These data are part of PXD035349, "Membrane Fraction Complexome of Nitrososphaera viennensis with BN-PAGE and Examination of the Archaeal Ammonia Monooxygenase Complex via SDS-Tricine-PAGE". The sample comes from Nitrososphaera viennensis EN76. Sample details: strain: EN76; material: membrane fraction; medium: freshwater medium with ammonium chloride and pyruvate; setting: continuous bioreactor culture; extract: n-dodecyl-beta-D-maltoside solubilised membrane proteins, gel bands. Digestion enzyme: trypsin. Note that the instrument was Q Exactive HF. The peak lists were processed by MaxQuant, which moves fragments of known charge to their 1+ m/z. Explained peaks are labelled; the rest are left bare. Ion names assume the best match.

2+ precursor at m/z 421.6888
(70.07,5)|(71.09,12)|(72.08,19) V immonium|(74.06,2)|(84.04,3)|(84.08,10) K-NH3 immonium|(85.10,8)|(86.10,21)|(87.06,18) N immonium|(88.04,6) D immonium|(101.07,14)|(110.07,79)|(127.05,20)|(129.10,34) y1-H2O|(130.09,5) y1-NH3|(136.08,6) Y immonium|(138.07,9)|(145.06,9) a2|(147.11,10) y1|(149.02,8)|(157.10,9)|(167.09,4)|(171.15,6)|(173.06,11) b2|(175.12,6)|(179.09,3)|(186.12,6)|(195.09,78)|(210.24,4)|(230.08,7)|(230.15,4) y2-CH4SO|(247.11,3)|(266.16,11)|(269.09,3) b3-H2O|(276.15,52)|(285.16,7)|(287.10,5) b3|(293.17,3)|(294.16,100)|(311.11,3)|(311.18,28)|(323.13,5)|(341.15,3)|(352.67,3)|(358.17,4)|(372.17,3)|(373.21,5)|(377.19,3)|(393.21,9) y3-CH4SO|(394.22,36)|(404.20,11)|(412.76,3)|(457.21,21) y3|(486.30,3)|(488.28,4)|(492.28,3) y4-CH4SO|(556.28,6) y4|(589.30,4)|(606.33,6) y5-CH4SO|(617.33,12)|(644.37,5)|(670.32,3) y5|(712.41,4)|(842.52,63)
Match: GDNVYM[Oxidation]K 65%